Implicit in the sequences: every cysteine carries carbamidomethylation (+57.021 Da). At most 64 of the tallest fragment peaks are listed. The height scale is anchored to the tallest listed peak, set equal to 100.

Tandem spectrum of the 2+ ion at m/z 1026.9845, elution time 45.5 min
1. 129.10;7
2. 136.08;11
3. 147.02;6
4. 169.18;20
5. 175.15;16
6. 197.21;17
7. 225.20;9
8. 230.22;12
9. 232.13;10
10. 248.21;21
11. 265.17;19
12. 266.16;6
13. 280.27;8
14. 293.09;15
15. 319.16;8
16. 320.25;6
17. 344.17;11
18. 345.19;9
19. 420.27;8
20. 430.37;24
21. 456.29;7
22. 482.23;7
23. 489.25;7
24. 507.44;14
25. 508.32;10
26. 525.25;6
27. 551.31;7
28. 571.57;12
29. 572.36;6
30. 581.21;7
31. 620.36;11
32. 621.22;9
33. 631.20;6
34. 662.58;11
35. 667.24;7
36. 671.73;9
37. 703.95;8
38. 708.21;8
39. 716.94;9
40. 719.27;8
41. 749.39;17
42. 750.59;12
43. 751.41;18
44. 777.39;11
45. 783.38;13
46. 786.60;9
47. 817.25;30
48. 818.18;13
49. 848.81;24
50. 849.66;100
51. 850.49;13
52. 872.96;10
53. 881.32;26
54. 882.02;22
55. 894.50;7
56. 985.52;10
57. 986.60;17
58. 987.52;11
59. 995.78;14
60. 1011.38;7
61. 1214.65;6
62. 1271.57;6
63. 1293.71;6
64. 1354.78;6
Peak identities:
147.02,y1
248.21,y2
319.16,y3
420.27,y4
507.44,y5
620.36,y6
749.39,y7
985.52,y9
293.09,b2
817.25,b14 2+
129.10,y1-H2O
230.22,y2-H2O
265.17,a2
Rank 1: YEPVM[Oxidation]GM[Oxidation]EVHVELSTATK (very strong, 99%)
Theoretical neutral mass: 2051.9544 Da | Bond coverage: 9 of 17 | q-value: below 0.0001 | Protein: Aspartyl/glutamyl-tRNA(Asn/Gln) amidotransferase subunit B (gatB, A0QUX1) | Position in protein: 19-36 | Species: Mycolicibacterium smegmatis | Measured neutral mass: 2051.954 Da

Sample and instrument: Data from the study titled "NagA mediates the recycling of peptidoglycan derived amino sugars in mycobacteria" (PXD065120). The sample derives from Mycolicibacterium smegmatis. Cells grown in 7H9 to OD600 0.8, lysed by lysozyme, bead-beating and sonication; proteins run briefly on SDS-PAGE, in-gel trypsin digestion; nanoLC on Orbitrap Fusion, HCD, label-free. Sample conditions: material: whole cells; medium: Middlebrook 7H9; time: mid-exponential phase (OD600 0.8); genotype: nagA deletion mutant. Protease for the digest: trypsin. MS/MS acquired on Orbitrap Fusion. Fragment m/z values are accurate only to about 0.5.